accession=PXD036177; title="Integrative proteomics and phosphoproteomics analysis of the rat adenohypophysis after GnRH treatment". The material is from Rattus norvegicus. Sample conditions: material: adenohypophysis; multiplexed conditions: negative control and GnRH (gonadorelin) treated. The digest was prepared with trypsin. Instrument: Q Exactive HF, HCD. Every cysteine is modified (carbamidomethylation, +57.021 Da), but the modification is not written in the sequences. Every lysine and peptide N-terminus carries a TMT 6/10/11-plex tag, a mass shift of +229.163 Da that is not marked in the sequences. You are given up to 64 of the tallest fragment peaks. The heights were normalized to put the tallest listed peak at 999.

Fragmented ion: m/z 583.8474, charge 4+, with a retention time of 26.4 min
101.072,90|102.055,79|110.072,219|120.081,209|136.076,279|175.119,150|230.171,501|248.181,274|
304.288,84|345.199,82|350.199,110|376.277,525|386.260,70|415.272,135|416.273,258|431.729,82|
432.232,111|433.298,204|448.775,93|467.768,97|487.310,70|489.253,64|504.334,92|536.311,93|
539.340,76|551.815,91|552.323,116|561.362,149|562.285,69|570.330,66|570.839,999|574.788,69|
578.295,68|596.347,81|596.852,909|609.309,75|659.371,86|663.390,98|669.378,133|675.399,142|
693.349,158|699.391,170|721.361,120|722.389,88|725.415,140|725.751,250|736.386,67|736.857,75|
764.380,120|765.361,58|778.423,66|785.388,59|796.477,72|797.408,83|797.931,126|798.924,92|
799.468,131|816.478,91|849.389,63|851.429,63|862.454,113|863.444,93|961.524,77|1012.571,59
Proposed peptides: {"DLVYKDPARPNTQK": 0.90}
Error: +3.7 ppm | Bonds covered: 6 of 13 | Protein match: Follitropin subunit beta (Fshb, P18427) | Species: Rattus norvegicus | Observed mass: 2331.360 Da | Order not shown by the fragments: L2-K5, P7-R9, P10-T12
Fragment annotation: 570.84 y8++ | 596.85 b6++ | 376.28 y1+ | 230.17 whole tag | 136.08 imm(Y) | 663.39 y13+++ | 504.33 y2+ | 816.48 y5+ | 101.07 imm(Q) | 345.20 b1+ | 539.34 b5++ | 487.31 y2-NH3+